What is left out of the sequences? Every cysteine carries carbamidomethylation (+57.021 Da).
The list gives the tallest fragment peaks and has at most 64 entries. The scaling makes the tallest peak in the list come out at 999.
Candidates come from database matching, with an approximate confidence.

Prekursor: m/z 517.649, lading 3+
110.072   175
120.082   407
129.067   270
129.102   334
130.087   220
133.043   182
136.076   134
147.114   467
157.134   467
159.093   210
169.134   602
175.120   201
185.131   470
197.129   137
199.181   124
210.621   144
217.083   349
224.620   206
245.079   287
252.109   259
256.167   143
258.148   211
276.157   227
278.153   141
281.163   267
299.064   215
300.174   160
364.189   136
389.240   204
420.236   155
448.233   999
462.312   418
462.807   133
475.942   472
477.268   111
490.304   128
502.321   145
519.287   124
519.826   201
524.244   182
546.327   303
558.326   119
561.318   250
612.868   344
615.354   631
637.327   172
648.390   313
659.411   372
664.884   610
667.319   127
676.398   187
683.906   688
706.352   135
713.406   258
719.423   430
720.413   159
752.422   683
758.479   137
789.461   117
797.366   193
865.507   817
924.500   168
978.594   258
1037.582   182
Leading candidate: LAAAWDALIVRPVR
Probability: 99%
Lower-ranked matches: none found
Mods: none
Formula: C72H119N21O17
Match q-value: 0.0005
From protein: ADP-dependent glucokinase (ADPGK, Q9BRR6)
Location: 57-70
Organism: Homo sapiens
Observed mass: 1549.925 Da
Residues whose order the peaks leave open: A7-V13
Assigned peaks: y1 (175.120); y8²⁺ (462.312); y9²⁺ (519.826); y10²⁺ (612.868); y11²⁺ (648.390); y12²⁺ (683.906); y13²⁺ (719.423); b2 (185.131); b3 (256.167); a2 (157.134); immonium W (159.093)
Apparently also in the isolation window: GAPVGGHILSYLLEK, charge 3, m/z 518.63; its peaks: b2 (129.067); y1 (147.114); y2 (276.157); y3 (389.240); y6 (752.422); y7 (865.507); y8 (978.594)

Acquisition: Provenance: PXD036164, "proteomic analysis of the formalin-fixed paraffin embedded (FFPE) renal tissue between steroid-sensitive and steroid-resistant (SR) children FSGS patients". The sample analysed here came from Homo sapiens. Pediatric focal segmental glomerulosclerosis patients were compared by steroid response to find proteins and pathways linked to steroid resistance. Formalin-fixed paraffin-embedded renal biopsies from steroid-sensitive and steroid-resistant patients were profiled by label-free LC-MS/MS proteomics. Sample details: material: kidney biopsy, formalin-fixed paraffin-embedded; clinical group: focal segmental glomerulosclerosis (children). The proteins underwent trypsin digestion. The peptide ions were fragmented by HCD; the mass spectrometer was Q Exactive HF.